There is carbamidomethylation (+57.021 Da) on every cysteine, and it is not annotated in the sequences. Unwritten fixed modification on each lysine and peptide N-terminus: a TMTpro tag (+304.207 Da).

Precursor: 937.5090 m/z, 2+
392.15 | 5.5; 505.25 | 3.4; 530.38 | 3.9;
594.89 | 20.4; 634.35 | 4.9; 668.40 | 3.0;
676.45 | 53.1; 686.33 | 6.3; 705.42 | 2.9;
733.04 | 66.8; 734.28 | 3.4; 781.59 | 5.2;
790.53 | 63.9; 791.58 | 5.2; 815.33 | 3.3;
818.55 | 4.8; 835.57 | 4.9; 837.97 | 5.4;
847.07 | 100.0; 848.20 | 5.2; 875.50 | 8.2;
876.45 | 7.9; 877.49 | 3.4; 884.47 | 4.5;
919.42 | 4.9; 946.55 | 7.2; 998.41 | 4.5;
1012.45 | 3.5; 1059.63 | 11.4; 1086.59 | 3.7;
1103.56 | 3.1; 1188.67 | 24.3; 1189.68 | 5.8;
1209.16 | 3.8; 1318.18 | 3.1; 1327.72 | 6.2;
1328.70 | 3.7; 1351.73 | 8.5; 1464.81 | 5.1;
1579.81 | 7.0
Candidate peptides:
#1 TLADLQLEYLDLY | 90%
Modified residues: only the fixed ones
Elemental formula: C81[13C]7H137N15[15N]2O27
Calculated monoisotopic mass: 1873.0045 Da
Precursor error: -0.6 ppm
Share of listed intensity explained: 32%
Bonds covered: 8 of 12
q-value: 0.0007
Protein match: Aldo-keto reductase family 1 member A1 (AKR1A1, P14550)
Protein positions: 98-110
Stretches of unproven order: T1-D4, L12-Y13
Annotated peaks: 392.15 -> y3-H2O; 505.25 -> y4-H2O; 668.40 -> y5-H2O; 686.33 -> y5; 705.42 -> b4; 790.53 -> a5; 815.33 -> y6; 818.55 -> b5; 946.55 -> b6; 1059.63 -> b7; 1188.67 -> b8; 1189.68 -> b8 13C; 1351.73 -> b9; 1464.81 -> b10; 1579.81 -> b11

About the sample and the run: Sample from Homo sapiens. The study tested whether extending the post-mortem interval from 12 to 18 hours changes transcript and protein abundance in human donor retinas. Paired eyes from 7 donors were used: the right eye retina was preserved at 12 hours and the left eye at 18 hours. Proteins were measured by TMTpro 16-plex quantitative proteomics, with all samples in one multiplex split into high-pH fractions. Experimental condition: material: retina (macular punch inferior to fovea); mixed in multiplex: post-mortem interval 12 h and 18 h, 7 donors; fraction: high pH fraction 26% acetonitrile. Digest: trypsin. Instrument and fragmentation method: Orbitrap Eclipse, CID. Expect fragment mass errors of up to 0.5 m/z.